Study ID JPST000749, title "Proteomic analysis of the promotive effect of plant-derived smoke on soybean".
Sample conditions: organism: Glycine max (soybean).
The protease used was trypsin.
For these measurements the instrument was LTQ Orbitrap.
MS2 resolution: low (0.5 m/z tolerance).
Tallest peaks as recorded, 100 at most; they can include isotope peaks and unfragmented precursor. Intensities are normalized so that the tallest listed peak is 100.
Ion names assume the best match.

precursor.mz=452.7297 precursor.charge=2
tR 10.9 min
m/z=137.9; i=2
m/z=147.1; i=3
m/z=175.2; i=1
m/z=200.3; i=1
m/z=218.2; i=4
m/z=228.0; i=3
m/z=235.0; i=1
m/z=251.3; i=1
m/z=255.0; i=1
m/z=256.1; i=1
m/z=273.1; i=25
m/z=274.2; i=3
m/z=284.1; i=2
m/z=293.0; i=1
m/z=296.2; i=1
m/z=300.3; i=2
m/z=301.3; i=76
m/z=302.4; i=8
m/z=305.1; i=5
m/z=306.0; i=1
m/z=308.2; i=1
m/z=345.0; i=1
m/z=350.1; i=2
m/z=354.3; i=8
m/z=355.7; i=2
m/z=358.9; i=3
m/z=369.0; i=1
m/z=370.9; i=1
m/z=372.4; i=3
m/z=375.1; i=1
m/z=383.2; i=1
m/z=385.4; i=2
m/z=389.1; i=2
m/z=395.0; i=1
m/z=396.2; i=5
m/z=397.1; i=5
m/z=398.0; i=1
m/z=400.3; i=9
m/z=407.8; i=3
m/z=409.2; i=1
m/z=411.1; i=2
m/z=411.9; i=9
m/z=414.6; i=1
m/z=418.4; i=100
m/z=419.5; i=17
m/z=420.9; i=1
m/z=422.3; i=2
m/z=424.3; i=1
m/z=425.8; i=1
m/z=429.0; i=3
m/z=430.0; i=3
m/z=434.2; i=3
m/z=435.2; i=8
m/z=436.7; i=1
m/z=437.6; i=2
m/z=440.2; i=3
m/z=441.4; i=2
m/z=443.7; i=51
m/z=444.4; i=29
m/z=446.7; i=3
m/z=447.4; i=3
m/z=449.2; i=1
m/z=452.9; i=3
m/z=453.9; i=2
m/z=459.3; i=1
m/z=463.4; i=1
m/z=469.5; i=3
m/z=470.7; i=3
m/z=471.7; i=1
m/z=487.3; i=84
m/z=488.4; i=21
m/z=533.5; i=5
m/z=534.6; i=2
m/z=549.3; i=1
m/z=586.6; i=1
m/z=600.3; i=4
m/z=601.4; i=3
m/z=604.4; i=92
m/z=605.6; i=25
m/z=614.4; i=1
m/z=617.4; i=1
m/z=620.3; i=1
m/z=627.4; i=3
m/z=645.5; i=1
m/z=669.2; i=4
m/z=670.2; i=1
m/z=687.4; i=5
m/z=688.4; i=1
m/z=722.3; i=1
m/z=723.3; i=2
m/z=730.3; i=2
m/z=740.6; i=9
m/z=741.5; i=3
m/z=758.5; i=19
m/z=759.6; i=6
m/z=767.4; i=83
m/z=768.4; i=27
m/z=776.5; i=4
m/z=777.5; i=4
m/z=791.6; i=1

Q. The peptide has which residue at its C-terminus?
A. That is lysine (K).

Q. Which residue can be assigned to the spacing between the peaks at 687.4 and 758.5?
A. It works out to 71.1, which fits alanine (A) (residue mass 71.0).

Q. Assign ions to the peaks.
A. 218.2: y2; 418.4: y4; 533.5: y5; 604.4: y6; 767.4: y7; 301.3: b2; 487.3: b4; 600.3: b5; 687.4: b6; 758.5: b7; 400.3: y4-H2O; 354.3: b3-H2O; 740.6: b7-H2O; 443.7: prec-H2O^2; 419.5: y4 13C; 488.4: b4 13C; 534.6: y5 13C; 605.6: y6 13C; 688.4: b6 13C; 741.5: b7-H2O 13C; 759.6: b7 13C; 768.4: y7 13C

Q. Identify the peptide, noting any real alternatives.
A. HYADLSAK
Match probability: 99%

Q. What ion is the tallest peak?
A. Peak m/z 418.4 -> y4: the last 4 residues (LSAK), charge 1+.

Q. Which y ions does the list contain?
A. y2, y4, y5, y6 and y7.

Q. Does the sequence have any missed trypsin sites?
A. Zero.